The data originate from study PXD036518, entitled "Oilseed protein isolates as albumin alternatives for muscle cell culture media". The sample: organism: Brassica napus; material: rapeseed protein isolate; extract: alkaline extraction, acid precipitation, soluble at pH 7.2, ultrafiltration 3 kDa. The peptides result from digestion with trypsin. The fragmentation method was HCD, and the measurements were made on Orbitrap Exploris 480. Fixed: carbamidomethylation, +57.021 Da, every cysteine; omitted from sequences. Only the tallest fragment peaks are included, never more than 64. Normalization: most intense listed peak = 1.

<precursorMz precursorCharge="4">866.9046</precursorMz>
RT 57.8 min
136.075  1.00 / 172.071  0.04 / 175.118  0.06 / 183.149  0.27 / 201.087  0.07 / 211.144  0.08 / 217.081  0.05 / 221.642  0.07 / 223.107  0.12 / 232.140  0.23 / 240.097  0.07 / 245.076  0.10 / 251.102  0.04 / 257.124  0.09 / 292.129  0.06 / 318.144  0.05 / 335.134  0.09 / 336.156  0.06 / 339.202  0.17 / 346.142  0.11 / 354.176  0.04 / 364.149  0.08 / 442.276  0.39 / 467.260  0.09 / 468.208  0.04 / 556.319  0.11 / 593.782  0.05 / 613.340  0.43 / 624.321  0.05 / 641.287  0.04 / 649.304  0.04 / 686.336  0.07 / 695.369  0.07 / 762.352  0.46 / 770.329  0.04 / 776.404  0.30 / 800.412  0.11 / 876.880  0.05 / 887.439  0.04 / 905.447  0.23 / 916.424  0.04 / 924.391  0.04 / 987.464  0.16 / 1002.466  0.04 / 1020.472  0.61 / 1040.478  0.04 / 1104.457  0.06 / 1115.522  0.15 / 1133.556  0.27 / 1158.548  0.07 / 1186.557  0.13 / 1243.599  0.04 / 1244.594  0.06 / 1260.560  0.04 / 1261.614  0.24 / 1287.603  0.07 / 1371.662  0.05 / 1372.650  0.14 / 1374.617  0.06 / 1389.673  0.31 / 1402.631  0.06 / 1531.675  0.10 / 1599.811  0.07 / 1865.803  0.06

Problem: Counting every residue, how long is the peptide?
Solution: Residues: 31.

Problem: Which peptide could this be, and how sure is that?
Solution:
#1 (ac)-ASYQNRPGAQATDEYGNPIQQLDEYGNPIGR (99%)

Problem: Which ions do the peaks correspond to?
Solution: 136.08 [imm(Y)]; 172.07 [int GN]; 175.12 [y1]; 183.15 [int PI-28]; 201.09 [b2]; 211.14 [int PI]; 217.08 [int TD]; 221.64 [y4(2+)]; 223.11 [int SY-28]; 232.14 [y2]; 245.08 [int DE]; 251.10 [int SY]; 257.12 [int QQ]; 292.13 [int YQ]; 335.13 [int YGN]; 336.16 [a3]; 339.20 [int PIQ]; 346.14 [b3-18]; 354.18 [int PGAQ]; 364.15 [b3]; 442.28 [y4]; 467.26 [int PIQQ]; 556.32 [y5]; 593.78 [b11(2+)]; 613.34 [y6]; 686.34 [y12-18(2+)]; 695.37 [int PIQQLD]; 762.35 [b6]; 776.40 [y7]; 800.41 [y14(2+)]; 887.44 [y8-18]; 905.45 [y8]; 916.42 [b8]; 924.39 [b17-18(2+)]; 987.46 [b9]; 1002.47 [y9-18]; 1020.47 [y9]; 1115.52 [b10]; 1133.56 [y10]; 1186.56 [b11]; 1243.60 [y11-18]; 1244.59 [y11-17]; 1261.61 [y11]; 1287.60 [b12]; 1371.66 [y12-18]; 1372.65 [y12-17]; 1389.67 [y12]; 1402.63 [b13]; 1531.68 [b14]; 1599.81 [y14]; 1865.80 [b17]

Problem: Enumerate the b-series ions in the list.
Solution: b2, b3, b6, b8, b9, b10, b11, b12, b13, b14 and b17.